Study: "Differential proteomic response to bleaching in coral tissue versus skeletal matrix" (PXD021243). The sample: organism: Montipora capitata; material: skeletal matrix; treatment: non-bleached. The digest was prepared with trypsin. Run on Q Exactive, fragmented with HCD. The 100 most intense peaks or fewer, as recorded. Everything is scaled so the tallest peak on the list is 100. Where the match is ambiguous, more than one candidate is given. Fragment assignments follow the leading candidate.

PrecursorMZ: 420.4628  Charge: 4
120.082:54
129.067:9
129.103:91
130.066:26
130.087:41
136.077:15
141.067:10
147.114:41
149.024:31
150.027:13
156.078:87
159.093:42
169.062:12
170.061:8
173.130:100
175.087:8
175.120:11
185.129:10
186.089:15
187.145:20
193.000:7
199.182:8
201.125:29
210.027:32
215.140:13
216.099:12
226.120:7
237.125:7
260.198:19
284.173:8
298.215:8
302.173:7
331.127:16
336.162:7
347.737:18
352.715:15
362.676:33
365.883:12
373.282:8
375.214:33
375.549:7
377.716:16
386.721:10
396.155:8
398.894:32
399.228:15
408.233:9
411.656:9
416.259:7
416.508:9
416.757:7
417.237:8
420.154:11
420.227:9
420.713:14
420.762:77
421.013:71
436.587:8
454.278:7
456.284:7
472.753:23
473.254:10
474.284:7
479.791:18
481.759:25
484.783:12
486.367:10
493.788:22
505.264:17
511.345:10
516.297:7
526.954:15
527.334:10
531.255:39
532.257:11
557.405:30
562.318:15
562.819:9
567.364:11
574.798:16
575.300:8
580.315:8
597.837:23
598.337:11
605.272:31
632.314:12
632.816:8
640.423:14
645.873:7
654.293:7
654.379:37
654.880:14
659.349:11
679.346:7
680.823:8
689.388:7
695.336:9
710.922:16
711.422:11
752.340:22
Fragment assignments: y1 +H at 156.078, y2 +K at 284.173, y4 +AV at 454.278, y5 +L at 567.364, y6²⁺ +H at 352.715, y7²⁺ +E at 417.237, y8²⁺ +E at 481.759, y9²⁺ +W at 574.798, y10²⁺ +D at 632.314, b2 +SL at 201.125, b3 +T at 302.173, y7-H2O²⁺ at 408.233, y8-H2O²⁺ at 472.753, y11-NH3²⁺ at 680.823, a2 at 173.130, internal TND at 331.127, internal EEH at 396.155, Imm-W at 159.093, y8-H2O²⁺ 13C at 473.254, y9²⁺ 13C at 575.300, y10²⁺ 13C at 632.816
Shortlist: {"SLTNDWEEHLAVKH": "99%"}
Modifications: none; Calculated monoisotopic mass: 1677.8111 Da; Error: +6.5 ppm; Explained intensity: 24%; Cleavages seen: 11 of 13; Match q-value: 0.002; Measured neutral mass: 1677.822 Da; Termini: one end was not made by the enzyme; Order taken from the database: S1-L2, A11-V12